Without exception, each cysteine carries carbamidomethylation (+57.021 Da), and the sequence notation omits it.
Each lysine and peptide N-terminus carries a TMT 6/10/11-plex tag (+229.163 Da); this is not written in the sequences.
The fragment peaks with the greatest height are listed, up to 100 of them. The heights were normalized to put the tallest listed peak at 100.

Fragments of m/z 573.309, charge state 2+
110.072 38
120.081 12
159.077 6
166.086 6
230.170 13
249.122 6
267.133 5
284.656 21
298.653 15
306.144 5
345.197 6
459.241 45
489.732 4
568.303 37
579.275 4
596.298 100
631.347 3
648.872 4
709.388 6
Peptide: DNHLLGTF
ID confidence: secure
Other candidates: nothing close
Mods: only the fixed ones | Theoretical neutral mass: 1144.6080 Da | Intensity explained: 86% | Backbone bonds with an ion: 6 of 7 | Species: Homo sapiens | Specificity: one end was not made by the enzyme
Fragment annotation:
166.086  y1 +F
267.133  y2 +T
345.197  b1 +D
459.241  b2 +N
596.298  b3 +H
709.388  b4 +L
249.122  y2-H2O
306.144  y3-H2O
579.275  b3-NH3
568.303  a3
159.077  internal GT
110.072  imm(H)
120.081  imm(F)
230.170  tag ion

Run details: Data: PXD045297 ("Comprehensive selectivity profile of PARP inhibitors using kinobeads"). In terms of species, the sample is from Homo sapiens. Sample conditions: material: lysate mix of HEK293, K-562, HepG2 cells and placenta; method: kinobeads pull-down, TMT labelled. Enzymatic digestion was performed using trypsin.